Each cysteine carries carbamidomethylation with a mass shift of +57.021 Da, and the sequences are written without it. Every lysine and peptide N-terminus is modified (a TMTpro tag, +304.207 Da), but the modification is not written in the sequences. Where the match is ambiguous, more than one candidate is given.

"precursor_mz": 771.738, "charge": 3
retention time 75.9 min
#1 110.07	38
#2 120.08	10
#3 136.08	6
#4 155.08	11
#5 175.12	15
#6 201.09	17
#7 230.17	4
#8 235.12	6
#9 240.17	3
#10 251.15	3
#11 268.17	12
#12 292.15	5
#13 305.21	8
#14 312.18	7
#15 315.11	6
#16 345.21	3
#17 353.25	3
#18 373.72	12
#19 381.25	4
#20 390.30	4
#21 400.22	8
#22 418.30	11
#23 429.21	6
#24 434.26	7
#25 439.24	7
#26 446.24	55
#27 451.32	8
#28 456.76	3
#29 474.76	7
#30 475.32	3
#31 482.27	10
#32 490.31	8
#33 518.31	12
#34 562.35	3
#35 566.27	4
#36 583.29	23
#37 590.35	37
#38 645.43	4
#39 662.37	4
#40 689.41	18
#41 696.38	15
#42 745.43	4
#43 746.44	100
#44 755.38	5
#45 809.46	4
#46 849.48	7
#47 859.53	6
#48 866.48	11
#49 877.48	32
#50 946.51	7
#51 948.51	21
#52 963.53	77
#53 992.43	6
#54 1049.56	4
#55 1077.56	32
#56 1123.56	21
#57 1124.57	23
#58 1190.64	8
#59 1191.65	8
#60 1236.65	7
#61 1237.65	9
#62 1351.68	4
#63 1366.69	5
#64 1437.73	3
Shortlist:
- LGDVGMAELCPGLLHPSSR (confidence 0.99)
Molecular formula: C93[13C]7H166N26[15N]2O30S2
Calculated monoisotopic mass: 2312.1942 Da
Cleavages seen: 16 of 18
Measured neutral mass: 2312.192 Da
Annotated peaks:
| m/z | ion |
|---|---|
| 175.12 | y(1) |
| 446.24 | y(4) |
| 583.29 | y(5) |
| 292.15 | y(5)++ |
| 696.38 | y(6) |
| 809.46 | y(7) |
| 866.48 | y(8) |
| 963.53 | y(9) |
| 482.27 | y(9)++ |
| 1123.56 | y(10) |
| 1236.65 | y(11) |
| 418.30 | b(1) |
| 475.32 | b(2) |
| 590.35 | b(3) |
| 689.41 | b(4) |
| 746.44 | b(5) |
| 877.48 | b(6) |
| 948.51 | b(7) |
| 1077.56 | b(8) |
| 1190.64 | b(9) |
| 429.21 | y(4)-NH3 |
| 566.27 | y(5)-NH3 |
| 946.51 | y(9)-NH3 |
| 390.30 | a(1) |
| 562.35 | a(3) |
| 849.48 | a(6) |
| 1049.56 | a(8) |
| 155.08 | internal PG |
| 201.09 | internal AE |
| 235.12 | internal HP |
| 251.15 | internal LH |
| 268.17 | internal PGL |
| 315.11 | internal CPG |
| 381.25 | internal PGLL |
| 518.31 | internal PGLLH |
| 110.07 | immonium H |
| 305.21 | cleaved tag |
| 1124.57 | y(10) isotope |
| 1191.65 | b(9) isotope |
| 1237.65 | y(11) isotope |

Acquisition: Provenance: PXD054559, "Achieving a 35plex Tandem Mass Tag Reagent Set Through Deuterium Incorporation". Sample species: Homo sapiens. Sample conditions: material: cells. Proteins were cut into peptides with trypsin. Fragmentation = HCD.